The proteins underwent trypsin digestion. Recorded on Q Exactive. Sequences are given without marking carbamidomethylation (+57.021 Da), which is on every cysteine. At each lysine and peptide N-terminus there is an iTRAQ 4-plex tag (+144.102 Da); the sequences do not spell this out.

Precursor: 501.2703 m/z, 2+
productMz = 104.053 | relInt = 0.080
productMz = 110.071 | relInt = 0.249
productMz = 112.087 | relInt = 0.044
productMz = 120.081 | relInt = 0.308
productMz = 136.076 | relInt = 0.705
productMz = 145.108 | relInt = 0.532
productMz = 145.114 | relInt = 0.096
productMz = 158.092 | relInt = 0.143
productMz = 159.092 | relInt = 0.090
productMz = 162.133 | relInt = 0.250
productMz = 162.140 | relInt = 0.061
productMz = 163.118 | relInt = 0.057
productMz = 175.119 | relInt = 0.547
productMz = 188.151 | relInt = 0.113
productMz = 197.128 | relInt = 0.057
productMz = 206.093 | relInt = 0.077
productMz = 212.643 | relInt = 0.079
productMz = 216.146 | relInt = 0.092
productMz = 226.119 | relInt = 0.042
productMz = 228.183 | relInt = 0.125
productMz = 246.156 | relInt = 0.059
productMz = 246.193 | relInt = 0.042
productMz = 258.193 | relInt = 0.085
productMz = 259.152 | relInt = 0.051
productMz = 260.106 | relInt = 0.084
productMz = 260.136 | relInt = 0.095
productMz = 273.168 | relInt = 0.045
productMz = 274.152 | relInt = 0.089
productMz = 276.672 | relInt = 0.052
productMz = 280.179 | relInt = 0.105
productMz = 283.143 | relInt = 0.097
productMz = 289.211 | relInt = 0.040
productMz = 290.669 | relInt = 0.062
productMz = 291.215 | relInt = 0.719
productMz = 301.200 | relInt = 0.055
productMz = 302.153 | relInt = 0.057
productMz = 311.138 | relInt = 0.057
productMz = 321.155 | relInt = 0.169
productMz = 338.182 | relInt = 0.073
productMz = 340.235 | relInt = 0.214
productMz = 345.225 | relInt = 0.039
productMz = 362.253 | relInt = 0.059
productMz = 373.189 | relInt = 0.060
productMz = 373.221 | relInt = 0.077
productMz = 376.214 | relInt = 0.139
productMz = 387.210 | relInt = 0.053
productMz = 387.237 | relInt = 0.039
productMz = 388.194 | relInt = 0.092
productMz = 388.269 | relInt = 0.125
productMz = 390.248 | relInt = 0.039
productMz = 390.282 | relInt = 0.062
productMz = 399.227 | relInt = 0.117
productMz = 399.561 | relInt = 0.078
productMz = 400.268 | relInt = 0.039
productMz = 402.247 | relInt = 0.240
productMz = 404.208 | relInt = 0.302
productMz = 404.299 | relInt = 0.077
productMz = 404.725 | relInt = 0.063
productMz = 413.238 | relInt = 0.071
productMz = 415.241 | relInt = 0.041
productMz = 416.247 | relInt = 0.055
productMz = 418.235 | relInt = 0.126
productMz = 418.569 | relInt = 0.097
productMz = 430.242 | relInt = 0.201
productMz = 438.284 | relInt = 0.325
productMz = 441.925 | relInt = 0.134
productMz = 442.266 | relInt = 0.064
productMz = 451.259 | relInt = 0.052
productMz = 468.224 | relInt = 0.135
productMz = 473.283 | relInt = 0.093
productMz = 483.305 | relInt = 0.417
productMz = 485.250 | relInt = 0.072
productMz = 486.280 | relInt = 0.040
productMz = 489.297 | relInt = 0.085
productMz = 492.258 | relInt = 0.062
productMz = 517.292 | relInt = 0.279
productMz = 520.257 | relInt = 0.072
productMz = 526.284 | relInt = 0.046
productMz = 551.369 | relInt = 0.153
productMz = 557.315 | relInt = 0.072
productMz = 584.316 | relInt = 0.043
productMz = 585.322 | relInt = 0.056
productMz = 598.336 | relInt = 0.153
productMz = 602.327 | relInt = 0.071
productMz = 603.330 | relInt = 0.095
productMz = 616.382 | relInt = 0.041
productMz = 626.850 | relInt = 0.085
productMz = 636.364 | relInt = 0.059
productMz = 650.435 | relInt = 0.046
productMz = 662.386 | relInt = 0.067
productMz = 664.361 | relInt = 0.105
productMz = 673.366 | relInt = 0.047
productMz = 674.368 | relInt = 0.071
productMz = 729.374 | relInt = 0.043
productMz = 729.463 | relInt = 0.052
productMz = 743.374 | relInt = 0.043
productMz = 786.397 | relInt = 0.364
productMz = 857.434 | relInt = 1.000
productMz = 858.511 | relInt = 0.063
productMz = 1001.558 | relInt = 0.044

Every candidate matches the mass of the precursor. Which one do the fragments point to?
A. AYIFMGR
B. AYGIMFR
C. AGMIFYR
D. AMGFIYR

C; AGMIFYR. Totals of matched b and y ions: 3 for A, 3 for B, 11 for C and 8 for D.

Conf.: 0.99
Peak identities: 175.12 y1, 338.18 y2, 485.25 y3, 598.34 y4, 729.37 y5, 786.40 y6, 216.15 b1, 273.17 b2, 404.21 b3, 517.29 b4, 664.36 b5, 158.09 y1-NH3, 321.16 y2-NH3, 468.22 y3-NH3, 188.15 a1, 376.21 a3, 489.30 a4, 636.36 a5, 302.15 GMI internal, 104.05 imm M, 112.09 imm R-NH3, 120.08 imm F, 136.08 imm Y, 145.11 whole tag